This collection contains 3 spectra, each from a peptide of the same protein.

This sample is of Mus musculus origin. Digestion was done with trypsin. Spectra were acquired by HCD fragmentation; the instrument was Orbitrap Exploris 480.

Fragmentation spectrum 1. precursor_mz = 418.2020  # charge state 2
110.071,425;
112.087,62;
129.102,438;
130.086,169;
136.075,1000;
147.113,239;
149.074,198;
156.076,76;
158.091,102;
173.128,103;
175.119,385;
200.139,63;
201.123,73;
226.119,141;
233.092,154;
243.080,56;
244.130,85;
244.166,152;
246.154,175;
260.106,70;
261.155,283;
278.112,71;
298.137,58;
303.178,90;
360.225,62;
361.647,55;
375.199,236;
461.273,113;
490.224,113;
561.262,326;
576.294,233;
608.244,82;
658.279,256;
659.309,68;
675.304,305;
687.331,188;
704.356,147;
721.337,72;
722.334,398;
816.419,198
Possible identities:
  MQDTVNK, probability 99%
Identified fragments:
* 129.102 = y1-H2O
* 130.086 = y1-NH3
* 147.113 = y1
* 243.080 = b2-NH3
* 244.130 = y2-NH3
* 260.106 = b2
* 261.155 = y2
* 360.225 = y3
* 461.273 = y4
* 576.294 = y5
* 687.331 = y6-NH3
* 704.356 = y6

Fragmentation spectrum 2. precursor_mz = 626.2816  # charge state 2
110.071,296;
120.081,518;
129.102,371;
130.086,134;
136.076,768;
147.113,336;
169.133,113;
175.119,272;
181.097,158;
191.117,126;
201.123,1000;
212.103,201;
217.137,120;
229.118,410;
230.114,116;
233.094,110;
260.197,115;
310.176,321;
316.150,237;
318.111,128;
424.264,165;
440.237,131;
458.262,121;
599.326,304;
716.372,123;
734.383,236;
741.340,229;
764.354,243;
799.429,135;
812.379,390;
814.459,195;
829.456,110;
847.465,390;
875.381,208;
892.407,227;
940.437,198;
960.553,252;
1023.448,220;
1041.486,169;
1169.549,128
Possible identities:
  DLMQDMEELK, probability 99%
Identified fragments:
* 129.102 = y1-H2O
* 130.086 = y1-NH3
* 147.113 = y1
* 201.123 = a2
* 229.118 = b2
* 260.197 = y2
* 764.354 = y6
* 875.381 = y7-NH3
* 892.407 = y7
* 1023.448 = y8
Probably mixed in: IPLDHGTLLIMEGATQADWQHR (4+), giving y1 175.119, y3 440.237, b7 734.383, y5 741.340, y6 812.379, b8 847.465, y7 940.437, b9 960.553, y8 1041.486, y10 1169.549

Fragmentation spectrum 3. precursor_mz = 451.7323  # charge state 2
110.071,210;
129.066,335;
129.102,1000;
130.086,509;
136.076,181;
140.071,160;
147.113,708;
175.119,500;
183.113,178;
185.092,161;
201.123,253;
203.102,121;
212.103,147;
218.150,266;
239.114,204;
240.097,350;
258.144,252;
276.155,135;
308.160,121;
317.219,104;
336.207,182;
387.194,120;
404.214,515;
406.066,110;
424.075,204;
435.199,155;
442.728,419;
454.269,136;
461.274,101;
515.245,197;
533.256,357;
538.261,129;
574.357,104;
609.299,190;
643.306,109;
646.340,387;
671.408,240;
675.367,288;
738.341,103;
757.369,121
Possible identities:
  QQLEGAEK, probability 99%
Identified fragments:
* 129.066 = int. GA
* 129.102 = y1-H2O
* 130.086 = y1-NH3
* 147.113 = y1
* 239.114 = b2-H2O
* 240.097 = b2-NH3
* 258.144 = y2-H2O
* 276.155 = y2
* 404.214 = y4
* 442.728 = prec-H2O++
* 515.245 = y5-H2O
* 533.256 = y5
* 538.261 = b5-H2O
* 609.299 = b6-H2O
* 646.340 = y6
* 738.341 = b7-H2O
* 757.369 = y7-NH3

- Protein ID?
  CAP-Gly domain-containing linker protein 1 (Clip1, Q922J3).

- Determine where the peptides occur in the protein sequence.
  QQLEGAEK (748-755), MQDTVNK (827-833), DLMQDMEELK (1020-1029).

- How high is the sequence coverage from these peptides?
  25 of 1391 residues, which is 2%.